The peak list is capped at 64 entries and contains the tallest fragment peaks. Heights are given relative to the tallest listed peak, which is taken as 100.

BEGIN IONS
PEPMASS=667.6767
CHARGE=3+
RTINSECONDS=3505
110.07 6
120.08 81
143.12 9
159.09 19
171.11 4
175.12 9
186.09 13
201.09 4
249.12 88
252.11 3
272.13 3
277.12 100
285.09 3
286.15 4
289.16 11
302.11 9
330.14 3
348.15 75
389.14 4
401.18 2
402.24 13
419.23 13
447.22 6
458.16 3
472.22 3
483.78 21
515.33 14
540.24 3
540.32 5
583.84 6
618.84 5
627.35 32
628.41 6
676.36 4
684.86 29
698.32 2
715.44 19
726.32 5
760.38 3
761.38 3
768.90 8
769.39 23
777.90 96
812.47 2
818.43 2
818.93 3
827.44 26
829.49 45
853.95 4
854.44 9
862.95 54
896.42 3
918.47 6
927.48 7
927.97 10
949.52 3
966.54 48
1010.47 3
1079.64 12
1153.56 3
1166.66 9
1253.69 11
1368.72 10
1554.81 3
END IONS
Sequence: FEAVWDSSLHNSLLLNR [99%]
Modifications: none; Chemical formula: C90H137N25O27; Calculated mass: 2000.0116 Da; Source protein: Kinesin-like protein KIF1B (KIF1B, O60333); Location: 1357-1373; Organism: Homo sapiens; Observed mass: 2000.008 Da
Assigned peaks: 175.12 = y1; 289.16 = y2; 402.24 = y3; 515.33 = y4; 628.41 = y5; 715.44 = y6; 829.49 = y7; 966.54 = y8; 483.78 = y8++; 1079.64 = y9; 540.32 = y9++; 1166.66 = y10; 583.84 = y10++; 1253.69 = y11; 627.35 = y11++; 1368.72 = y12; 684.86 = y12++; 1554.81 = y13; 777.90 = y13++; 827.44 = y14++; 862.95 = y15++; 927.48 = y16++; 277.12 = b2; 348.15 = b3; 447.22 = b4; 272.13 = y2-NH3; 949.52 = y8-NH3; 618.84 = y11-NH3++; 768.90 = y13-H2O++; 769.39 = y13-NH3++; 818.43 = y14-H2O++; 818.93 = y14-NH3++; 853.95 = y15-H2O++; 854.44 = y15-NH3++; 918.47 = y16-H2O++; 330.14 = b3-H2O; 249.12 = a2; 419.23 = a4; 143.12 = int. AV-CO; 171.11 = int. AV; 201.09 = int. EA; 252.11 = int. HN; 286.15 = int. VW; 302.11 = int. WD; 389.14 = int. WDS; 401.18 = int. VWD; 472.22 = int. AVWD; 110.07 = imm. H; 120.08 = imm. F; 159.09 = imm. W

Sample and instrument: Taxonomy: Homo sapiens. The proteins had been digested by trypsin. The method of fragmentation was HCD.